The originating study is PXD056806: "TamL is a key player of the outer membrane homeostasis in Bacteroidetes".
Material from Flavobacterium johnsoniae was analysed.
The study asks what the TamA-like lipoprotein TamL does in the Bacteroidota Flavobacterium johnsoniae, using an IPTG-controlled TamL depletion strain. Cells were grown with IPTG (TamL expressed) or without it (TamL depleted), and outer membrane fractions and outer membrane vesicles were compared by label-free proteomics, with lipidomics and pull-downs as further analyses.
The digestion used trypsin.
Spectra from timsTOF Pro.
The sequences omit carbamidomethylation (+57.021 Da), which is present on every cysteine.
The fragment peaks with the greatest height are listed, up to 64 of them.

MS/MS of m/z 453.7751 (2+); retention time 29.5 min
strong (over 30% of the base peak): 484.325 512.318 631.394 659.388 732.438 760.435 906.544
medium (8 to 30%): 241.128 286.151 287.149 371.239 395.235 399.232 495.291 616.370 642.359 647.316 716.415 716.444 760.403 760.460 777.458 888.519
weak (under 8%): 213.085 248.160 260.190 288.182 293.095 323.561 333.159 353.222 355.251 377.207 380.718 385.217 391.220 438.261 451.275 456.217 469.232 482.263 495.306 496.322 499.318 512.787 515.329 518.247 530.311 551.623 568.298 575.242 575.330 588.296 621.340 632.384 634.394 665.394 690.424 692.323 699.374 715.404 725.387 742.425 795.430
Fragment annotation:
248.160 → y2 +TK
286.151 → b2 +RE
399.232 → b3 +L
512.318 → b4 +L
659.388 → b5 +F
760.435 → b6 +T
380.718 → b6 2+
495.291 → b4-NH3
642.359 → b5-NH3
742.425 → b6-H2O
371.239 → a3
484.325 → a4
631.394 → a5
732.438 → a6
906.544 → prec
Matches:
#1 RELLFTK 90%
Modifications: none
Elemental formula: C42H71N11O11
Mass error: +2.4 ppm
Matched intensity: 63%
Cleavages seen: 5 of 6
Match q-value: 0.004
Neutral mass: 905.536 Da